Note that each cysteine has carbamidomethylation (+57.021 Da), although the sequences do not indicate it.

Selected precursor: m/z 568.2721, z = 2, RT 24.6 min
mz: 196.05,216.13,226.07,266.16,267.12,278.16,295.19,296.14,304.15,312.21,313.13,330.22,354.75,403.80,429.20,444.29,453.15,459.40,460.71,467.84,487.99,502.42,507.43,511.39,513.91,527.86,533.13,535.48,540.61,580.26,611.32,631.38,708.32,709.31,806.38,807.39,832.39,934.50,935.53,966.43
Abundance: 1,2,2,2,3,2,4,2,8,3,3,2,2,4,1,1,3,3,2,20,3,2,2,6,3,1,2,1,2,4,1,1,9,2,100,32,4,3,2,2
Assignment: NSKPEFEER, 99%
Modified residues: none | Chemical formula: C48H74N14O18 | Bond coverage: 5 of 8 | From protein: Small ribosomal subunit protein uS5 (rpsE, Q601J7) | Residues: 52-60 | Species: Mesomycoplasma hyopneumoniae | Order not shown by the fragments: P4-E5, F6-E7, E8-R9
Peak annotations: {"806.38": "y6", "807.39": "y6+i", "467.84": "y7^2", "304.15": "y2", "511.39": "y8^2", "403.80": "y6^2", "832.39": "b7", "580.26": "y4", "313.13": "b3-NH3", "312.21": "b3-H2O", "934.50": "y7", "935.53": "y7+i"}

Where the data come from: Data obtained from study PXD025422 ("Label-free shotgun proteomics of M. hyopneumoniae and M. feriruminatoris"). The study covers Mesomycoplasma hyopneumoniae 232 and Mycoplasma feriruminatoris. The proteins underwent trypsin digestion. Spectra were acquired by CID fragmentation; the instrument was LTQ Orbitrap Velos. Fragment masses are of low resolution, good to about 0.5 m/z.